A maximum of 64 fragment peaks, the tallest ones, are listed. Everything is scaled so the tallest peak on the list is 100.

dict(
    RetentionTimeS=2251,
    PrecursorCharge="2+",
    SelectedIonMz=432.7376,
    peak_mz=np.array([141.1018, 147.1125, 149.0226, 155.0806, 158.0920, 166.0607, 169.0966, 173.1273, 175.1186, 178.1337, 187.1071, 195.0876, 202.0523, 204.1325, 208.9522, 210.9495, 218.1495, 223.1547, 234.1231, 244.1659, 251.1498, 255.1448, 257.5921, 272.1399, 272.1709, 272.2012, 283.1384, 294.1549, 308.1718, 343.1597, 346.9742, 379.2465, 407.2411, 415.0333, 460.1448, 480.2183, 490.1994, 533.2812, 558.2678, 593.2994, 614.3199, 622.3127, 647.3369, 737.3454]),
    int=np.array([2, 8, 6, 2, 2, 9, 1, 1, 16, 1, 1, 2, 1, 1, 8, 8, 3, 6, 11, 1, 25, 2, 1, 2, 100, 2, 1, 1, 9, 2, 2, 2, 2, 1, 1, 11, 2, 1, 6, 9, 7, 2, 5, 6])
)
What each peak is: {"y1 +R": 175.1186, "y2 +P": 272.1709, "y6": 614.3199, "b2 +LH": 251.1498, "b3 +G": 308.1718, "b4 +V": 407.2411, "b6 +AD": 593.2994, "y1-NH3": 158.0920, "y2-NH3": 255.1448, "a2": 223.1547, "a4": 379.2465, "int(HG)": 195.0876, "int(HGV)": 294.1549, "int(GVAD)": 343.1597}
Leading candidate: LHGVADPR
Confidence: 99%
Also possible: -
Mods: none
Theoretical neutral mass: 863.4613 Da
Mass error: -0.8 ppm
Bonds covered: 5 of 7
Neutral mass: 863.461 Da
Residues whose order the peaks leave open: L1-H2, A5-D6

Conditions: The sample: organism: Bdellovibrio bacteriovorus; material: cells; extract: whole cell extract; method: Q Exactive, HCD, 120 min gradient. Proteins were digested with trypsin. The technique used to fragment the peptides was HCD.